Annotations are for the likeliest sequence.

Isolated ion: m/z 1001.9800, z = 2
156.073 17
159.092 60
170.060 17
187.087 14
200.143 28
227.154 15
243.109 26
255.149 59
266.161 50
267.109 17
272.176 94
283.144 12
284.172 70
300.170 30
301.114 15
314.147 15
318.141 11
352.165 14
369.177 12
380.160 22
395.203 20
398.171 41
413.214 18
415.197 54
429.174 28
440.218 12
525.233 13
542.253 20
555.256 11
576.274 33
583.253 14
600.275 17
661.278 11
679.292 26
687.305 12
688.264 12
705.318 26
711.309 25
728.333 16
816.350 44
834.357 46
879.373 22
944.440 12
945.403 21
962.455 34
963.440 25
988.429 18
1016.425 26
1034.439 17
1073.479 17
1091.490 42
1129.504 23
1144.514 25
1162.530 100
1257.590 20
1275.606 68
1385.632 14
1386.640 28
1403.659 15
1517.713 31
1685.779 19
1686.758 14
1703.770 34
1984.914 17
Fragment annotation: 159.09 [imm W], 243.11 [NQ internal], 266.16 [y(2)-H2O], 267.11 [EH internal], 272.18 [a(2)], 284.17 [y(2)], 300.17 [b(2)], 301.11 [DAN internal], 314.15 [ANQ internal], 395.20 [y(3)-H2O], 413.21 [y(3)], 415.20 [b(3)], 576.27 [y(4)], 583.25 [b(5)-NH3], 600.28 [b(5)], 687.31 [y(5)-H2O], 705.32 [y(5)], 711.31 [b(6)-NH3], 728.33 [b(6)], 816.35 [y(6)-H2O], 834.36 [y(6)], 944.44 [y(7)-H2O], 962.46 [y(7)], 1073.48 [y(8)-H2O], 1091.49 [y(8)], 1144.51 [y(9)-H2O], 1162.53 [y(9)], 1257.59 [y(10)-H2O], 1275.61 [y(10)], 1386.64 [y(11)-NH3], 1403.66 [y(11)], 1517.71 [y(12)], 1685.78 [y(14)-H2O], 1686.76 [y(14)-NH3], 1703.77 [y(14)]
Putative peptide: WLDANQLAEKEEYEHK
Reliability: 99%
Formula: C89H131N23O30; Theoretical neutral mass: 2001.9432 Da; Mass error: +1.1 ppm; Matched intensity: 67%; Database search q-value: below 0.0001; Neutral mass: 2001.945 Da; Order not fixed by the main ion series: W1-L2, H15-K16

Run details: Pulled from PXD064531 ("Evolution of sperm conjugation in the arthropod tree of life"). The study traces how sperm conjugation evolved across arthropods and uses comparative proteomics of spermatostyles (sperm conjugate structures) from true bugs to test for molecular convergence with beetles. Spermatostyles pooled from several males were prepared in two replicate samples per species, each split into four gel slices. Experimental condition: organism: Cuerna striata; material: spermatostyles (pooled from several males); extract: SDS-PAGE gel slice, in-gel tryptic digest; fraction: gel slice 3. The proteins were cleaved with trypsin. Instrument used: Orbitrap Fusion Lumos.